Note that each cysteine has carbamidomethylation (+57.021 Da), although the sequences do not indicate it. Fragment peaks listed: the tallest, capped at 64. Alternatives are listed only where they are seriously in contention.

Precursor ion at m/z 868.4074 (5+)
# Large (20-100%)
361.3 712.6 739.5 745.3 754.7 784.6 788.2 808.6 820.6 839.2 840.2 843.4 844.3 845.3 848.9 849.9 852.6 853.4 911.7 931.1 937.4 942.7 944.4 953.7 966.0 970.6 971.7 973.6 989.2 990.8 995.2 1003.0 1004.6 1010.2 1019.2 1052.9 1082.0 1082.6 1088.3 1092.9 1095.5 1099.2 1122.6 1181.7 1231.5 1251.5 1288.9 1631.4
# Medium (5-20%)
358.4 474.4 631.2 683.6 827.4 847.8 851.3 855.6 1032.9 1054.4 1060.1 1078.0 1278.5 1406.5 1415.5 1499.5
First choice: IALALNKVDGPDVALKDSDQVAQS[+79.9663]DGEES[+79.9663]PAAEEQLLGER, 90%
PTMs: phosphorylation on S24 and phosphorylation on S29
Formula: C176H291N49O74P2
Monoisotopic mass: 4336.9989 Da
Precursor error: +0.4 ppm
Cleavages seen: 11 of 39
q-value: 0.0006
Protein: Protein transport protein Sec31A (Sec31a, Q3UPL0)
Protein positions: 503-542
Taxon: Mus musculus
Fragment matches: 358.4 = y6^2+; 361.3 = y3; 474.4 = y4; 788.2 = b23^3+; 848.9 = p-H3PO4^5+; 973.6 = y8; 989.2 = y17^2+; 1032.9 = b20^2+; 1052.9 = y18^2+; 1082.0 = b21^2+; 1092.9 = b11; 1099.2 = b31^3+; 1181.7 = b23^2+; 1251.5 = b35^3+

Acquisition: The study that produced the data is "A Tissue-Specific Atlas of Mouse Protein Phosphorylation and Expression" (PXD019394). Species of origin: Mus musculus. The sample: run type: fraction series; material: testis; extract: phosphopeptides, SCX-IMAC enrichment; fraction: 9. Digest: trypsin. The peptide ions were fragmented by CID; the mass spectrometer was LTQ Orbitrap. Expect fragment mass errors of up to 0.5 m/z.